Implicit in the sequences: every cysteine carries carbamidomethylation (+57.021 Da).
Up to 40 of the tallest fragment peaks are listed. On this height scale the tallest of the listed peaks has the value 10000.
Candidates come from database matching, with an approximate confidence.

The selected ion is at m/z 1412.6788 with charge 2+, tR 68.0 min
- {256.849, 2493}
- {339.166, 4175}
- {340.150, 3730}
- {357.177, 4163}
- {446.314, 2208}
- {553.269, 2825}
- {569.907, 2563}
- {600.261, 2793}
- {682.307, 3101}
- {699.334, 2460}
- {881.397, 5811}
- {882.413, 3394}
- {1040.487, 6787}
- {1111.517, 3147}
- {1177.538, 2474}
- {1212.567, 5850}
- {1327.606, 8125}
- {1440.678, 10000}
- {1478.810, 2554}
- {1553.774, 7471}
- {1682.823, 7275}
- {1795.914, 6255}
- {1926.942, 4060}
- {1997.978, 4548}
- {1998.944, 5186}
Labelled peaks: 882.41 = y7 | 1040.49 = y9 | 1111.52 = y10 | 1212.57 = y11 | 1327.61 = y12 | 1440.68 = y13 | 1553.77 = y14 | 1682.82 = y15 | 1795.91 = y16 | 1926.94 = y17 | 1997.98 = y18 | 357.18 = b3 | 699.33 = b7 | 339.17 = b3-H2O | 340.15 = b3-NH3 | 553.27 = b5-H2O | 682.31 = b7-NH3 | 881.40 = b9-NH3
Leading candidate: QVEVDGAQAMLEILDTAGTEQFTAMR
Confidence: 0.99
PTMs: none
Monoisotopic mass: 2823.3419 Da
Mass error: +0.4 ppm
Matched intensity: 82%
Cleavages seen: 13 of 25
Order not fixed by the main ion series: Q1-E3, V4-A7, G18-T19, E20-R26

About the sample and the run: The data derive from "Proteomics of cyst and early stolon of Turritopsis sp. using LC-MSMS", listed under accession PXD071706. Recorded for this sample: organism: Turritopsis sp; material: early stolon; treatment: mechanical injury. enzyme=trypsin. Acquisition: HCD on LTQ Orbitrap.